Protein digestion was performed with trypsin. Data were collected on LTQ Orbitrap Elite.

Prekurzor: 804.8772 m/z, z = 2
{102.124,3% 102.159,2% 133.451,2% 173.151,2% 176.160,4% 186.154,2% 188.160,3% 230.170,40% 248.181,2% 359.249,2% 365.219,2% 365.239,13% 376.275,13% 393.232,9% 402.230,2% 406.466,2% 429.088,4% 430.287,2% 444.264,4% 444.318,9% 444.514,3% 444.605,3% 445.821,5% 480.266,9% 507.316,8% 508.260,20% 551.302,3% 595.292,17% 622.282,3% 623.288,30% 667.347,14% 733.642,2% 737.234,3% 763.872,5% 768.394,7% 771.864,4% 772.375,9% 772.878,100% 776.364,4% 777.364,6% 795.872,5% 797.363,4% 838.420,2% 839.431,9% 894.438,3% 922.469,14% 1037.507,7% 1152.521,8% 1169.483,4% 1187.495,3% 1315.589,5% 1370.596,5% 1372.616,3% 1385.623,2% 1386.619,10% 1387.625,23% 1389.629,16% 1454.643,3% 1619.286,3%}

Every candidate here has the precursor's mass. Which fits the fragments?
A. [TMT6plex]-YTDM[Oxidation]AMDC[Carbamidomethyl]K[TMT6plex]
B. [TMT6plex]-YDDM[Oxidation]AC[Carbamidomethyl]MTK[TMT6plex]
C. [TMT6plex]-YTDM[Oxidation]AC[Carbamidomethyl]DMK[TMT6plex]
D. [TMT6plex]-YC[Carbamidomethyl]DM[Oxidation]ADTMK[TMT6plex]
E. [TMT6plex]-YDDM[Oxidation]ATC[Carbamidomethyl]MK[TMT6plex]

Answer: E
The counts of b and y ions that match are 2 for A, 6 for B, 3 for C, 3 for D and 8 for E.

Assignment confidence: 0.99
Marked peaks: {"376.275": "y1", "507.316": "y2", "667.347": "y3", "768.394": "y4", "839.431": "y5", "393.232": "b1", "508.260": "b2", "623.288": "b3", "359.249": "y1-NH3", "922.469": "y6-CH4SO", "1152.521": "y8-CH4SO", "777.364": "b5-CH4SO", "1169.483": "b8-CH4SO", "365.239": "a1", "480.266": "a2", "595.292": "a3", "772.878": "parent-CH4SO^2", "795.872": "parent-H2O^2", "230.170": "intact tag"}